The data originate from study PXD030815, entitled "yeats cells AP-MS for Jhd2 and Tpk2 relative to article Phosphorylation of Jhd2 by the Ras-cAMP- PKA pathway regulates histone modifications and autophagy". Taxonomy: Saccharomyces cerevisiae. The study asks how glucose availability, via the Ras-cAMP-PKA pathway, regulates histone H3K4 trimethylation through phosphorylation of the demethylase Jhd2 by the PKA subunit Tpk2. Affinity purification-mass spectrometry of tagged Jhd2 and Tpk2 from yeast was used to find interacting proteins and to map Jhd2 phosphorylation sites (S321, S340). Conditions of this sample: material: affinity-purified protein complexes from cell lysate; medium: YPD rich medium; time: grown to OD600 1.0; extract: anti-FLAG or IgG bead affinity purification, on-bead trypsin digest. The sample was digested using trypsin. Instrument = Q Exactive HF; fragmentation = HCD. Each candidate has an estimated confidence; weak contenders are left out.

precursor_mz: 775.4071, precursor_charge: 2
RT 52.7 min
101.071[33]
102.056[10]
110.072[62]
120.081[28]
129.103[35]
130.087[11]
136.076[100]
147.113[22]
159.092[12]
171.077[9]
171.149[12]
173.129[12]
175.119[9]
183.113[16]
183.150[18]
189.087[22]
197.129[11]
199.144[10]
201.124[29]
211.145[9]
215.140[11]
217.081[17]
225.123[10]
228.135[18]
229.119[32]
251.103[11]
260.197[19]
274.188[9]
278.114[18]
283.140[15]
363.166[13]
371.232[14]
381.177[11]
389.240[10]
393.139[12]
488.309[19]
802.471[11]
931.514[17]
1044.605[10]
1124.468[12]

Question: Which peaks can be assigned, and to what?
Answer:
mz,ion
136.076,imm(Y)
129.103,y1-H2O
229.119,b2
201.124,a2
147.113,y1
488.309,y4
260.197,y2
931.514,y8
371.232,y3-H2O
393.139,internal-DYN
802.471,y7
130.087,y1-NH3
389.240,y3
1044.605,y9
102.056,imm(E)

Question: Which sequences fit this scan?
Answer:
1) IDYNLENTVVELK (prob. 99%)

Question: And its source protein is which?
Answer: t-SNARE affecting a late Golgi compartment protein 2 (TLG2, Q08144), residues 285 to 297.

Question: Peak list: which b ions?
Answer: b2.

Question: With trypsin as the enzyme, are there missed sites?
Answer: No missed cleavages.